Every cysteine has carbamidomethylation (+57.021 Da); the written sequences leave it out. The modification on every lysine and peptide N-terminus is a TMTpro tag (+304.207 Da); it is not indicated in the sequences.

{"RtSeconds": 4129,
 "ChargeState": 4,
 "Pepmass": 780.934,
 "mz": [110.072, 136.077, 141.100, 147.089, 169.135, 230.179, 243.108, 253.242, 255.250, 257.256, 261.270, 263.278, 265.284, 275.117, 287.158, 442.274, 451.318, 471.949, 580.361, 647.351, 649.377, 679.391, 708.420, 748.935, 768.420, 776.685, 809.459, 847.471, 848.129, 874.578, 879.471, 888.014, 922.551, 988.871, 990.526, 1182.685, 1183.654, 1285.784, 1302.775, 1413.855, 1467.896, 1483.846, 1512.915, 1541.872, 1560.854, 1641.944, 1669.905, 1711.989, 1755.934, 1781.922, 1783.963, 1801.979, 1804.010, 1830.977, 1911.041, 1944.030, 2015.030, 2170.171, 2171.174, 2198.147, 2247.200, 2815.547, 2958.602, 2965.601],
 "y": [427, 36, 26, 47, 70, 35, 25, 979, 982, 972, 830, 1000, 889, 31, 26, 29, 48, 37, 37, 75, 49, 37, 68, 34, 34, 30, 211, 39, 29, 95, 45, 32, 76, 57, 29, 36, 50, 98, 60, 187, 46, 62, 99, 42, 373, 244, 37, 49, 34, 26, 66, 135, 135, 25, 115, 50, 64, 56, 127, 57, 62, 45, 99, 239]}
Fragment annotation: 451.318 [y1 +K] | 580.361 [y2 +E] | 708.420 [y3 +Q] | 809.459 [y4 +T] | 922.551 [y5 +L] | 1182.685 [y7 +PY] | 442.274 [b1 +H] | 874.578 [b2 +K] | 1285.784 [b6] | 1413.855 [b7 +Q] | 471.949 [b7³⁺] | 1512.915 [b8 +V] | 1641.944 [b9 +E] | 1801.979 [b10 +C] | 1783.963 [b10-H2O] | 776.685 [parent-NH3⁴⁺] | 1560.854 [parent²⁺] | 110.072 [immonium H] | 136.077 [immonium Y]
Match: HKPVTNQVECHPYLTQEK
Confidence: 99%
Molecular formula: C120[13C]21H225N31[15N]6O39S; Matched intensity: 23%; Bond coverage: 13 of 17; From protein: Aldose reductase-related protein 2 (AKR1B8, O08782); Neutral mass: 3119.707 Da

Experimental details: The specimen is from Cricetulus griseus. Proteolytic enzyme: trypsin. The data come from timsTOF Pro.